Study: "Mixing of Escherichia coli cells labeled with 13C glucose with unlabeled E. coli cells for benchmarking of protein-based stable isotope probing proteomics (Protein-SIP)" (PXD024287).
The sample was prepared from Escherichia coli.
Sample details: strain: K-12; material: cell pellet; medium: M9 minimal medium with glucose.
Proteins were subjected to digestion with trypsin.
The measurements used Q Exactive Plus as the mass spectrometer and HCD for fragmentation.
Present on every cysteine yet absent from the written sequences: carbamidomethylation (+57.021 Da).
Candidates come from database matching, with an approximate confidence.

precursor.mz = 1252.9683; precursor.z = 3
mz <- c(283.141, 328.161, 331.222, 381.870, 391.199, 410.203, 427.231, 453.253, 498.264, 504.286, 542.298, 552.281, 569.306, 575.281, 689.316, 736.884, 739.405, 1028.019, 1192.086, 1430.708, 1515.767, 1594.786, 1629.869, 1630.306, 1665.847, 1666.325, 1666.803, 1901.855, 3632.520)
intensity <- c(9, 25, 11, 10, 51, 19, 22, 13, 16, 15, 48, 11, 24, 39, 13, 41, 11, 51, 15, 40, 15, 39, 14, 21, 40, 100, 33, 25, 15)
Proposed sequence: GGVNVAAGTGISNYINTIPVEEQPEYPGNLELERR
Certainty: 90%
Alternative assignments: none found
Formula: C163H258N46O56; Calculated mass: 3755.8755 Da; Precursor error: +2.0 ppm; Share of listed intensity explained: 62%; Bonds covered: 11 of 34; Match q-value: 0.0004; Source protein: Pyruvate dehydrogenase E1 component (aceE, P0AFG9); Location: 47-81; Measured neutral mass: 3755.883 Da; Order not shown by the fragments: G1-N4, G8-T9, G10-I11, S12-I15, N16-I18, P19-Q23, P24-Y26, P27-E33
Assigned peaks:
* 331.222 = y2
* 542.298 = y9 2+
* 736.884 = y12 2+
* 1028.019 = y17 2+
* 1192.086 = y20 2+
* 1430.708 = y24 2+
* 1515.767 = y26 2+
* 1594.786 = y28 2+
* 1630.306 = y29 2+
* 1665.847 = y30 2+
* 328.161 = b4
* 427.231 = b5
* 498.264 = b6
* 569.306 = b7
* 410.203 = b5-NH3
* 552.281 = b7-NH3
* 391.199 = int NYI